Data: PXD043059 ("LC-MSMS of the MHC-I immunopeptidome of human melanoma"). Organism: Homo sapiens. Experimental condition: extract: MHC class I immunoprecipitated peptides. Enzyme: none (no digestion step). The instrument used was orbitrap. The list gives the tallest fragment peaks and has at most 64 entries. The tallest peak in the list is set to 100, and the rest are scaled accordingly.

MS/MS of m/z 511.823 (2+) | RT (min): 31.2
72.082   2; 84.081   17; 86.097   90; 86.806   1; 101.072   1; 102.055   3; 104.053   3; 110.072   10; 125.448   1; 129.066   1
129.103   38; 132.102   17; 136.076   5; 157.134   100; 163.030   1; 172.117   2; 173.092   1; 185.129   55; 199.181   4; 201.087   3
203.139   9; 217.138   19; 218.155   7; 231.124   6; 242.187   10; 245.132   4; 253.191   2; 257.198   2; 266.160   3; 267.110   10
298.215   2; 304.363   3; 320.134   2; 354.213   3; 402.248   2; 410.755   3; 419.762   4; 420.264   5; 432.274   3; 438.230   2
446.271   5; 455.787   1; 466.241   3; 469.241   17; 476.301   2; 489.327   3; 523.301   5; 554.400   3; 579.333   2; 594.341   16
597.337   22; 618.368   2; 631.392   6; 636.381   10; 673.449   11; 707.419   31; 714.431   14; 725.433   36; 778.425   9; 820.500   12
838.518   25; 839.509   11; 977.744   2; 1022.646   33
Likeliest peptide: ALLKKHEAL
Certainty: 99%
Competing matches: none in contention
Formula: C47H83N13O12; Theoretical neutral mass: 1021.6284 Da; Explained intensity: 70%; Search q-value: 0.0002; Source protein: Spectrin alpha chain, non-erythrocytic 1 (SPTAN1, Q13813); Taxon: Homo sapiens; Order not fixed by the main ion series: H6-E7
What each peak is:
84.081: imm K-NH3
86.097: imm L/I
102.055: imm E
110.072: imm H
132.102: y1
157.134: a2
173.092: internal-EA-CO
185.129: b2
201.087: internal-EA
203.139: y2
242.187: internal-LK
257.198: internal-KK
266.160: internal-KH
267.110: internal-HE
298.215: b3
354.213: y6-H2O++
402.248: b7-NH3++
410.755: b7++
419.762: y7++
446.271: b8++
466.241: internal-KHEA
469.241: y4
476.301: y8++
523.301: internal-KKHE
554.400: b5
579.333: y5-H2O
597.337: y5
673.449: b6-H2O
707.419: y6-H2O
725.433: y6
820.500: b7
838.518: y7